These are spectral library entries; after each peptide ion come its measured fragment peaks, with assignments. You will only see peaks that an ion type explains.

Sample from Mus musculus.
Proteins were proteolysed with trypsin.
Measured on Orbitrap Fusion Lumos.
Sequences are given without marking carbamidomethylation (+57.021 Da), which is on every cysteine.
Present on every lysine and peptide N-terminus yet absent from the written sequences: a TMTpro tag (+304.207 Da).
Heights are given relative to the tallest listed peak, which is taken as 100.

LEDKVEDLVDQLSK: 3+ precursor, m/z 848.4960
305.214 78 tag ion
390.304 16 a1
418.298 37 b1
451.320 100 y1
538.352 51 y2
547.837 9 b4²⁺
651.435 23 y3
662.368 29 b3
762.467 11 y4-NH3
775.949 17 b8²⁺
779.495 26 y4
882.997 22 b10²⁺
894.520 19 y5
1106.672 10 y7
Confidence: confident

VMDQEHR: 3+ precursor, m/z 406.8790
110.071 100 imm H
112.087 5 imm R-NH3
156.592 5 y2²⁺
157.108 3 y1-H2O
158.092 13 y1-NH3
175.119 53 y1
249.098 11 EH-H2O internal
267.108 6 EH internal
295.151 10 y2-NH3
305.214 73 tag ion
312.178 36 y2
376.288 46 a1
404.282 71 b1
441.220 8 y3
535.323 10 b2
552.252 19 y4-NH3
569.278 10 y4
650.349 6 b3
684.304 7 y5
815.345 4 y6
Confidence: confident

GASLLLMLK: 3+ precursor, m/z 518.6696
217.137 10 LM-CO internal
245.132 3 LM internal
305.214 11 tag ion
362.236 3 b1
433.273 7 b2
451.320 73 y1
492.310 2 a3
502.294 11 b3-H2O
520.305 32 b3
564.404 55 y2
605.394 12 a4
615.378 13 b4-H2O
633.389 99 b4
695.444 27 y3
718.478 6 a5
746.473 100 b5
808.528 7 y4
831.562 2 a6
859.556 23 b6
990.596 2 b7
Confidence: confident